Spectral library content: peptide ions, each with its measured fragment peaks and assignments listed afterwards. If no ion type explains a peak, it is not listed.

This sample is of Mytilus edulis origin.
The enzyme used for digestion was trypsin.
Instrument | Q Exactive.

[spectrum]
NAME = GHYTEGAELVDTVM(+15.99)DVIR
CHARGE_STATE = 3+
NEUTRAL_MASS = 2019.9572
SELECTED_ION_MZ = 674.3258
#m/z;相対強度;帰属
175.118;25;y1
195.087;21;b2
288.203;8;y2
358.150;18;b3
387.270;25;y3
459.197;8;b4
502.297;17;y4
570.226;8;b5-H2O
580.309;21;y10-NH3^2
585.334;32;y5-CH4SO
588.235;12;b5
645.263;11;b6
649.331;32;y5
684.403;23;y6-CH4SO
688.301;9;a7
716.296;35;b7
748.401;16;y6
785.450;33;y7-CH4SO
817.342;9;a8
827.328;11;b8-H2O
845.339;100;b8
849.447;23;y7
900.476;85;y8-CH4SO
930.429;8;a9
940.416;9;b9-H2O
946.462;11;y8-H2O
958.421;40;b9
964.473;59;y8
999.541;23;y9-CH4SO
1063.541;15;y9
Probability: 99%

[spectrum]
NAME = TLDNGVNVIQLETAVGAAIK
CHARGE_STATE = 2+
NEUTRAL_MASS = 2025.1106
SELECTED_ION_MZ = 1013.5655
#m/z;相対強度;帰属
147.112;14;y1
187.143;47;a2
271.139;21;internal-NGV
287.097;18;internal-DNG
331.231;13;y3
459.292;68;y5
483.223;15;b5-H2O
501.231;16;b5
558.359;44;y6
583.270;15;b6-NH3
600.292;14;b6
730.448;18;y8
795.401;16;b8-H2O
796.382;18;b8-NH3
813.402;18;b8
859.487;33;y9
954.521;16;y19-NH3^2
972.563;44;y10
1082.615;17;y11-H2O
1083.599;38;y11-NH3
1100.629;69;y11
1213.709;100;y12
1426.832;80;y14
Probability: 99%